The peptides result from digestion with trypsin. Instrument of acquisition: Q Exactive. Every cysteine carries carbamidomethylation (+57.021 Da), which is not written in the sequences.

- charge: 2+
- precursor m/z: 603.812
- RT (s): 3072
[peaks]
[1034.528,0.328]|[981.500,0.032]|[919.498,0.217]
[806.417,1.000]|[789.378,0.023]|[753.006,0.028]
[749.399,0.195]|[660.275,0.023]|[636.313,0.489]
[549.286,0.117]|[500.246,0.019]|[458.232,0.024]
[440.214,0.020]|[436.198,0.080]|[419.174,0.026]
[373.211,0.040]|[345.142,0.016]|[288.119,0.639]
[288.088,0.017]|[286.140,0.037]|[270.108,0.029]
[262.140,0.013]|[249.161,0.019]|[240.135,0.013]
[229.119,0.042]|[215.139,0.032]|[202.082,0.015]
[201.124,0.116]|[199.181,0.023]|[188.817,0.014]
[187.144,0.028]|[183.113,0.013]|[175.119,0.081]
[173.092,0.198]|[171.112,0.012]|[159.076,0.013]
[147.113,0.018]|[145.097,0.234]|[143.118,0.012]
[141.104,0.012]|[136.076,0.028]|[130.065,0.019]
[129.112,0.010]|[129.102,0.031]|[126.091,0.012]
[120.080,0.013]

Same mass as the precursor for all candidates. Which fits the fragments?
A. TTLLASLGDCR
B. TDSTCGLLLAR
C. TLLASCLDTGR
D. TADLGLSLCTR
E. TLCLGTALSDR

TADLGLSLCTR, choice D.

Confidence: near certain
Fragment assignments:
806.417 → y7
288.119 → b3
636.313 → y5
1034.528 → y9
145.097 → a2
919.498 → y8
173.092 → b2
749.399 → y6
549.286 → y4
201.124 → internal LS
175.119 → y1
436.198 → y3
229.119 → internal DL
286.140 → internal DLG
270.108 → b3-18
419.174 → y3-17
458.232 → b5
440.214 → b5-18
183.113 → internal LS-18
143.118 → internal LG-28
171.112 → internal LG
129.112 → Imm-R